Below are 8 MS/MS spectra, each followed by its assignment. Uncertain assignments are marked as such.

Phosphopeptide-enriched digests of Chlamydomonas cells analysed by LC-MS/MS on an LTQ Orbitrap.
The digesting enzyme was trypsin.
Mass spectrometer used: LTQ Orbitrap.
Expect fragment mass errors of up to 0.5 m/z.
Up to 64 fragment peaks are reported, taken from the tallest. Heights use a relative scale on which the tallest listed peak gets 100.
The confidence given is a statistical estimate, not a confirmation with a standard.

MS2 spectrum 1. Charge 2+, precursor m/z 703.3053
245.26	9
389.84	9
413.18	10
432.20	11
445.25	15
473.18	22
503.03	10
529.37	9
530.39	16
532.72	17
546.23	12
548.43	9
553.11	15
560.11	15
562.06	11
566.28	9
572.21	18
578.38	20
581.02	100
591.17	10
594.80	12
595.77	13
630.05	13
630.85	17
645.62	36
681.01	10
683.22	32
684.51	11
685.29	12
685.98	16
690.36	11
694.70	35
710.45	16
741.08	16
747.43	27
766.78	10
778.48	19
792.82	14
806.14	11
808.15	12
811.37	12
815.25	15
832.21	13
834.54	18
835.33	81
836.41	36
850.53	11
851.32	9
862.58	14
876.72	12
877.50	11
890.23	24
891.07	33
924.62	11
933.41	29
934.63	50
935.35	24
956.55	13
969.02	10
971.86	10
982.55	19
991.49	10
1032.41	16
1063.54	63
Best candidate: FPEVGEAFAS(+79.97)GSK
Certainty: 70%
Other contenders: FPEVGEAFASGS(+79.97)K 25%
The fragments leave the site open.
Assigned peaks, taking the likeliest candidate:
245.26	9 = b2
389.84	9 = none
413.18	10 = none
432.20	11 = none
445.25	15 = a4
473.18	22 = b4
503.03	10 = none
529.37	9 = y5
530.39	16 = b5
532.72	17 = none
546.23	12 = none
548.43	9 = none
553.11	15 = none
560.11	15 = none
562.06	11 = none
566.28	9 = none
572.21	18 = none
578.38	20 = y6-H3PO4
581.02	100 = y12-H3PO4²⁺ or y11²⁺
591.17	10 = none
594.80	12 = none
595.77	13 = none
630.05	13 = y12²⁺
630.85	17 = none
645.62	36 = none
681.01	10 = none
683.22	32 = none
684.51	11 = none
685.29	12 = none
685.98	16 = none
690.36	11 = none
694.70	35 = p-H2O²⁺
710.45	16 = none
741.08	16 = none
747.43	27 = y7
766.78	10 = none
778.48	19 = y8-H3PO4
792.82	14 = none
806.14	11 = none
808.15	12 = none
811.37	12 = none
815.25	15 = none
832.21	13 = none
834.54	18 = none
835.33	81 = y9-H3PO4
836.41	36 = y9-H3PO4 isotope
850.53	11 = none
851.32	9 = none
862.58	14 = none
876.72	12 = none
877.50	11 = none
890.23	24 = none
891.07	33 = none
924.62	11 = none
933.41	29 = y9
934.63	50 = y10-H3PO4
935.35	24 = none
956.55	13 = none
969.02	10 = none
971.86	10 = none
982.55	19 = none
991.49	10 = none
1032.41	16 = y10
1063.54	63 = y11-H3PO4

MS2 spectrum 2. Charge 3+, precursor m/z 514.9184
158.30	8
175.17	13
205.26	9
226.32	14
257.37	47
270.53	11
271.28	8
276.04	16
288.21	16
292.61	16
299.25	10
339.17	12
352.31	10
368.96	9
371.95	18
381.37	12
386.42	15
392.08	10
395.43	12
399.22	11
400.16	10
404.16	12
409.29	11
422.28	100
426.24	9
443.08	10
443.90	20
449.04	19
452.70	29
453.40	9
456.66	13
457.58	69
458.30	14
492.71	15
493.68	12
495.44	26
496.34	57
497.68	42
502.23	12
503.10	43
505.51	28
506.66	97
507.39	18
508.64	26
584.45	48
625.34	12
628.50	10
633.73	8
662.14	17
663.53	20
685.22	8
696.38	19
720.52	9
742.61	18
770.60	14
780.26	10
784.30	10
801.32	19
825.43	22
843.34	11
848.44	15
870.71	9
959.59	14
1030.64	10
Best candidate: RLSGS(+79.97)GYSAAPQLR
Certainty: 55%
Other contenders: RLS(+79.97)GSGYSAAPQLR 40%
The fragments leave the site open.
Assigned peaks, taking the likeliest candidate:
158.30	8 = none
175.17	13 = y1
205.26	9 = none
226.32	14 = none
257.37	47 = y4²⁺
270.53	11 = none
271.28	8 = none
276.04	16 = none
288.21	16 = y2
292.61	16 = none
299.25	10 = none
339.17	12 = b3-H2O
352.31	10 = b7-H3PO4²⁺
368.96	9 = none
371.95	18 = y7²⁺
381.37	12 = none
386.42	15 = none
392.08	10 = none
395.43	12 = none
399.22	11 = none
400.16	10 = none
404.16	12 = none
409.29	11 = none
422.28	100 = none
426.24	9 = none
443.08	10 = none
443.90	20 = none
449.04	19 = none
452.70	29 = none
453.40	9 = y8²⁺
456.66	13 = none
457.58	69 = none
458.30	14 = none
492.71	15 = none
493.68	12 = none
495.44	26 = y4-H2O
496.34	57 = y4-NH3
497.68	42 = none
502.23	12 = none
503.10	43 = none
505.51	28 = none
506.66	97 = none
507.39	18 = none
508.64	26 = none
584.45	48 = y5
625.34	12 = none
628.50	10 = b12²⁺ or y12-H2O²⁺
633.73	8 = none
662.14	17 = none
663.53	20 = none
685.22	8 = none
696.38	19 = none
720.52	9 = none
742.61	18 = y7
770.60	14 = none
780.26	10 = none
784.30	10 = none
801.32	19 = b7
825.43	22 = none
843.34	11 = none
848.44	15 = none
870.71	9 = none
959.59	14 = b9
1030.64	10 = b10

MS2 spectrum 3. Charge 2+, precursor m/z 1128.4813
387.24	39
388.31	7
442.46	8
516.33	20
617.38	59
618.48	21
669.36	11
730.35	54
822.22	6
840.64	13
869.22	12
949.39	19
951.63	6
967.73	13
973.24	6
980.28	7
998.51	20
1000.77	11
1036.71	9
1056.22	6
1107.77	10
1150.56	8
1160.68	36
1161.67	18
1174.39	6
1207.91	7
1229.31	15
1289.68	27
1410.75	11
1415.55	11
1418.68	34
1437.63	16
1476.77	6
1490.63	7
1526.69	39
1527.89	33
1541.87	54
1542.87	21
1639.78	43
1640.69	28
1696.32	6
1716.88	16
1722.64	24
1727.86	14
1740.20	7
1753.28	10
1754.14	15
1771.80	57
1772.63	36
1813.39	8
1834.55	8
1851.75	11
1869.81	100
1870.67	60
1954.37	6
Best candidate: SAVAAEAS(+79.97)AEESDDIITEPDR
Certainty: 80%
Other contenders: S(+79.97)AVAAEASAEESDDIITEPDR 15%
The fragments leave the site open.
Assigned peaks, taking the likeliest candidate:
387.24	39 = y3
388.31	7 = y3 isotope
442.46	8 = none
516.33	20 = y4
617.38	59 = y5
618.48	21 = y5 isotope
669.36	11 = b8-H3PO4
730.35	54 = y6
822.22	6 = none
840.64	13 = none
869.22	12 = none
949.39	19 = b10-H2O
951.63	6 = none
967.73	13 = none
973.24	6 = none
980.28	7 = none
998.51	20 = b11-H3PO4
1000.77	11 = y19-H3PO4²⁺
1036.71	9 = none
1056.22	6 = none
1107.77	10 = none
1150.56	8 = none
1160.68	36 = y10
1161.67	18 = y10 isotope
1174.39	6 = none
1207.91	7 = none
1229.31	15 = none
1289.68	27 = y11
1410.75	11 = none
1415.55	11 = none
1418.68	34 = y12
1437.63	16 = none
1476.77	6 = none
1490.63	7 = none
1526.69	39 = b15
1527.89	33 = b15 isotope
1541.87	54 = b16-H3PO4
1542.87	21 = b16-H3PO4 isotope
1639.78	43 = b16
1640.69	28 = b16 isotope
1696.32	6 = none
1716.88	16 = none
1722.64	24 = b17-H2O
1727.86	14 = y15
1740.20	7 = none
1753.28	10 = none
1754.14	15 = none
1771.80	57 = b18-H3PO4
1772.63	36 = b18-H3PO4 isotope
1813.39	8 = none
1834.55	8 = none
1851.75	11 = b18-H2O
1869.81	100 = b18
1870.67	60 = b18 isotope
1954.37	6 = none

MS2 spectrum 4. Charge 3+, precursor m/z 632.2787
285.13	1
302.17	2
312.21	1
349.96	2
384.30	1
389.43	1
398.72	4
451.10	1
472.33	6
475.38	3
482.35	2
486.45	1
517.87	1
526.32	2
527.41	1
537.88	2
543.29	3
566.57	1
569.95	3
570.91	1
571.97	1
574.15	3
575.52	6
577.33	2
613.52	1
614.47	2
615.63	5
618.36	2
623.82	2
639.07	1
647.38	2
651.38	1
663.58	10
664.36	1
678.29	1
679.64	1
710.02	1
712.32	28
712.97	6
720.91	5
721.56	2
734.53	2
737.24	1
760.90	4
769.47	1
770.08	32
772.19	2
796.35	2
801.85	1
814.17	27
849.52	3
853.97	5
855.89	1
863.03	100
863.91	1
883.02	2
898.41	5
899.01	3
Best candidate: VAWDPWAGSEPGS(+79.97)GSRR
Certainty: 60%
Other contenders: VAWDPWAGSEPGSGS(+79.97)RR 35%
The fragments leave the site open.
Assigned peaks, taking the likeliest candidate:
285.13	1 = none
302.17	2 = none
312.21	1 = none
349.96	2 = none
384.30	1 = none
389.43	1 = none
398.72	4 = y7²⁺
451.10	1 = none
472.33	6 = b4
475.38	3 = y4
482.35	2 = none
486.45	1 = none
517.87	1 = none
526.32	2 = none
527.41	1 = none
537.88	2 = none
543.29	3 = none
566.57	1 = none
569.95	3 = none
570.91	1 = none
571.97	1 = none
574.15	3 = none
575.52	6 = none
577.33	2 = none
613.52	1 = none
614.47	2 = none
615.63	5 = none
618.36	2 = none
623.82	2 = none
639.07	1 = none
647.38	2 = none
651.38	1 = none
663.58	10 = y13-H3PO4²⁺
664.36	1 = none
678.29	1 = none
679.64	1 = none
710.02	1 = none
712.32	28 = y13²⁺
712.97	6 = none
720.91	5 = y14-H3PO4²⁺
721.56	2 = none
734.53	2 = none
737.24	1 = none
760.90	4 = y14-H2O²⁺
769.47	1 = none
770.08	32 = y14²⁺
772.19	2 = none
796.35	2 = none
801.85	1 = none
814.17	27 = y15-H3PO4²⁺
849.52	3 = y16-H3PO4²⁺
853.97	5 = y15-H2O²⁺
855.89	1 = none
863.03	100 = y15²⁺
863.91	1 = none
883.02	2 = none
898.41	5 = y16²⁺
899.01	3 = none

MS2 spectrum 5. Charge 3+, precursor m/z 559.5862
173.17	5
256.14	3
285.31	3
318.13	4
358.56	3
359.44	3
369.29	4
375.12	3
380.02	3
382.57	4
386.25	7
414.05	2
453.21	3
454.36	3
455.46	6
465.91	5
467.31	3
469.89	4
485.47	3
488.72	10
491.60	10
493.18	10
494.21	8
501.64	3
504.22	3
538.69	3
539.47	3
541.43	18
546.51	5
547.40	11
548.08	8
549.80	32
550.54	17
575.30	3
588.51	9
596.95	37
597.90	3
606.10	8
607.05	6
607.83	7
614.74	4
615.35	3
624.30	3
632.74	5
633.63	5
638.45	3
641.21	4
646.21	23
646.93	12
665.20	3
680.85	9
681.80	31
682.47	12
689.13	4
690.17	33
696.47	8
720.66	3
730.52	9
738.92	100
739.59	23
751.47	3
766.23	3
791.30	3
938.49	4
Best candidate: SLNAVSS(+79.97)FGHVAS(+79.97)LK
Certainty: 70%
Other contenders: SLNAVS(+79.97)SFGHVAS(+79.97)LK 30%
The fragments leave the site open.
Assigned peaks, taking the likeliest candidate:
173.17	5 = none
256.14	3 = none
285.31	3 = none
318.13	4 = none
358.56	3 = none
359.44	3 = none
369.29	4 = none
375.12	3 = none
380.02	3 = none
382.57	4 = none
386.25	7 = b4
414.05	2 = none
453.21	3 = none
454.36	3 = none
455.46	6 = none
465.91	5 = none
467.31	3 = none
469.89	4 = none
485.47	3 = none
488.72	10 = none
491.60	10 = b10-H3PO4²⁺
493.18	10 = y13³⁺
494.21	8 = none
501.64	3 = none
504.22	3 = y9-H3PO4²⁺
538.69	3 = none
539.47	3 = none
541.43	18 = b11-H3PO4²⁺
546.51	5 = none
547.40	11 = none
548.08	8 = y10-H3PO4²⁺
549.80	32 = none
550.54	17 = none
575.30	3 = none
588.51	9 = none
596.95	37 = y10²⁺ or y5
597.90	3 = none
606.10	8 = none
607.05	6 = none
607.83	7 = none
614.74	4 = none
615.35	3 = none
624.30	3 = none
632.74	5 = y12-H3PO4²⁺
633.63	5 = none
638.45	3 = none
641.21	4 = b7-H3PO4
646.21	23 = y11²⁺
646.93	12 = none
665.20	3 = none
680.85	9 = none
681.80	31 = y12²⁺
682.47	12 = none
689.13	4 = none
690.17	33 = y13-H3PO4²⁺
696.47	8 = none
720.66	3 = none
730.52	9 = none
738.92	100 = y13²⁺
739.59	23 = none
751.47	3 = none
766.23	3 = none
791.30	3 = y7
938.49	4 = none

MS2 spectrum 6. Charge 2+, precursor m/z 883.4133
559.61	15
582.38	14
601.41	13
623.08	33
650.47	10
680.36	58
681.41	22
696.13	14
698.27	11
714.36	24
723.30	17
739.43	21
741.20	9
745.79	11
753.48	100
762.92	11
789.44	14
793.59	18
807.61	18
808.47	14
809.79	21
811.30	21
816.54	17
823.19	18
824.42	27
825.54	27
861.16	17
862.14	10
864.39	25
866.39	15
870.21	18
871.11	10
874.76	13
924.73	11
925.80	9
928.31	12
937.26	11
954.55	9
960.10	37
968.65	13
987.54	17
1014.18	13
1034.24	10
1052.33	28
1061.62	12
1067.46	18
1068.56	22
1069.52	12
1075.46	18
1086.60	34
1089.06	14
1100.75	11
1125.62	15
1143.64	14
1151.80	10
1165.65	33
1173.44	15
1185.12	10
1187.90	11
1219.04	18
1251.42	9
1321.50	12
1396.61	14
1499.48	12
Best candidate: M(+15.99)LPSGVIDASVGPSS(+79.97)PR
Certainty: 80%
Other contenders: M(+15.99)LPSGVIDASVGPS(+79.97)SPR 15%
The fragments leave the site open.
Assigned peaks, taking the likeliest candidate:
559.61	15 = none
582.38	14 = y6-H3PO4
601.41	13 = b6
623.08	33 = y5
650.47	10 = none
680.36	58 = y6
681.41	22 = none
696.13	14 = none
698.27	11 = none
714.36	24 = b7
723.30	17 = none
739.43	21 = none
741.20	9 = none
745.79	11 = none
753.48	100 = y15²⁺
762.92	11 = none
789.44	14 = none
793.59	18 = none
807.61	18 = none
808.47	14 = none
809.79	21 = none
811.30	21 = none
816.54	17 = none
823.19	18 = none
824.42	27 = none
825.54	27 = none
861.16	17 = none
862.14	10 = none
864.39	25 = none
866.39	15 = y8
870.21	18 = none
871.11	10 = none
874.76	13 = none
924.73	11 = none
925.80	9 = none
928.31	12 = none
937.26	11 = y9
954.55	9 = y10-H3PO4
960.10	37 = none
968.65	13 = none
987.54	17 = b10
1014.18	13 = none
1034.24	10 = none
1052.33	28 = y10
1061.62	12 = none
1067.46	18 = y11-H3PO4
1068.56	22 = b11-H2O
1069.52	12 = b11-H2O isotope
1075.46	18 = none
1086.60	34 = b11
1089.06	14 = none
1100.75	11 = none
1125.62	15 = b12-H2O
1143.64	14 = b12
1151.80	10 = none
1165.65	33 = y11
1173.44	15 = none
1185.12	10 = none
1187.90	11 = none
1219.04	18 = none
1251.42	9 = none
1321.50	12 = y13
1396.61	14 = b15-H3PO4
1499.48	12 = none

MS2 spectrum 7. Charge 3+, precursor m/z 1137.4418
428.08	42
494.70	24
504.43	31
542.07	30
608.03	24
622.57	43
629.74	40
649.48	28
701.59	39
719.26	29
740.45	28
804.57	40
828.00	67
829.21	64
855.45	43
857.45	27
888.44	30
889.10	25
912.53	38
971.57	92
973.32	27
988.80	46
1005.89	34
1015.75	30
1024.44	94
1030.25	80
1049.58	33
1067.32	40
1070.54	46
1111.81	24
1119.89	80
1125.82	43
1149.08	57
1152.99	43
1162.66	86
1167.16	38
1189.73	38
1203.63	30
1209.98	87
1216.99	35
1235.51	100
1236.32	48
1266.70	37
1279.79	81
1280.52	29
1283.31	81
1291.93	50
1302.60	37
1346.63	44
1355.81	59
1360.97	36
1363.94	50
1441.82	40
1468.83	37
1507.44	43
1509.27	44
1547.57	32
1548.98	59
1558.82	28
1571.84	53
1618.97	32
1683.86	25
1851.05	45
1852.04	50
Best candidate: DDEDPEGAYDGAGAGS(+79.97)DDIFGSFAGGTYTDTTR
Certainty: 45%
Other contenders: DDEDPEGAYDGAGAGSDDIFGS(+79.97)FAGGTYTDTTR 45%
The fragments leave the site open.
Assigned peaks, taking the likeliest candidate:
428.08	42 = none
494.70	24 = none
504.43	31 = none
542.07	30 = none
608.03	24 = none
622.57	43 = none
629.74	40 = none
649.48	28 = none
701.59	39 = none
719.26	29 = none
740.45	28 = b7-H2O
804.57	40 = none
828.00	67 = none
829.21	64 = none
855.45	43 = none
857.45	27 = y7
888.44	30 = none
889.10	25 = none
912.53	38 = y17²⁺
971.57	92 = y9
973.32	27 = none
988.80	46 = none
1005.89	34 = none
1015.75	30 = none
1024.44	94 = y19²⁺
1030.25	80 = none
1049.58	33 = none
1067.32	40 = none
1070.54	46 = none
1111.81	24 = b22²⁺
1119.89	80 = none
1125.82	43 = none
1149.08	57 = none
1152.99	43 = none
1162.66	86 = none
1167.16	38 = none
1189.73	38 = y11
1203.63	30 = none
1209.98	87 = y24²⁺
1216.99	35 = none
1235.51	100 = b12
1236.32	48 = b12 isotope
1266.70	37 = none
1279.79	81 = none
1280.52	29 = none
1283.31	81 = none
1291.93	50 = y25²⁺
1302.60	37 = none
1346.63	44 = none
1355.81	59 = y27²⁺
1360.97	36 = none
1363.94	50 = none
1441.82	40 = none
1468.83	37 = y29²⁺ or b30-H3PO4²⁺
1507.44	43 = none
1509.27	44 = none
1547.57	32 = none
1548.98	59 = none
1558.82	28 = none
1571.84	53 = none
1618.97	32 = b32²⁺
1683.86	25 = none
1851.05	45 = none
1852.04	50 = none

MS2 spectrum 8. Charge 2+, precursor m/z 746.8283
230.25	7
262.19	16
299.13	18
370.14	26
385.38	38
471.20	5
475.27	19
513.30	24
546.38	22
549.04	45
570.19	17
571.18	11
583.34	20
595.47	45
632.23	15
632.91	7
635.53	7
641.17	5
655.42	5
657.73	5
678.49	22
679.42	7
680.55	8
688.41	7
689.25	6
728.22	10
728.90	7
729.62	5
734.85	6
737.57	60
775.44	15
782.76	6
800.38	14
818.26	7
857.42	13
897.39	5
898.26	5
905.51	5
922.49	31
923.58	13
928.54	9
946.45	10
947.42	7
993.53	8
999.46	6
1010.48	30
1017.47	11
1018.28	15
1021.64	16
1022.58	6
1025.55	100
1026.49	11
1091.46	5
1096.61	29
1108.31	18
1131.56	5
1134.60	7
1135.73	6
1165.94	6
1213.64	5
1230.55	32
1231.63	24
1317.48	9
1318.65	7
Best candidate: NDS(+79.97)APADM(+15.99)PLPLR
Certainty: 99%
Other contenders: none
Assigned peaks:
230.25	7 = b2
262.19	16 = none
299.13	18 = b3-H3PO4
370.14	26 = b4-H3PO4
385.38	38 = y3
471.20	5 = none
475.27	19 = none
513.30	24 = y9²⁺
546.38	22 = none
549.04	45 = y10²⁺
570.19	17 = none
571.18	11 = none
583.34	20 = y11-H3PO4²⁺
595.47	45 = y5
632.23	15 = y11²⁺
632.91	7 = none
635.53	7 = none
641.17	5 = none
655.42	5 = none
657.73	5 = none
678.49	22 = none
679.42	7 = none
680.55	8 = none
688.41	7 = none
689.25	6 = none
728.22	10 = none
728.90	7 = none
729.62	5 = none
734.85	6 = none
737.57	60 = p-H2O²⁺
775.44	15 = none
782.76	6 = none
800.38	14 = b8-H3PO4
818.26	7 = none
857.42	13 = y7
897.39	5 = b9-H3PO4
898.26	5 = b8
905.51	5 = none
922.49	31 = none
923.58	13 = none
928.54	9 = y8
946.45	10 = none
947.42	7 = none
993.53	8 = none
999.46	6 = none
1010.48	30 = b10-H3PO4
1017.47	11 = none
1018.28	15 = none
1021.64	16 = none
1022.58	6 = none
1025.55	100 = y9
1026.49	11 = y9 isotope
1091.46	5 = b10-NH3
1096.61	29 = y10
1108.31	18 = b10
1131.56	5 = none
1134.60	7 = none
1135.73	6 = none
1165.94	6 = none
1213.64	5 = none
1230.55	32 = none
1231.63	24 = none
1317.48	9 = none
1318.65	7 = none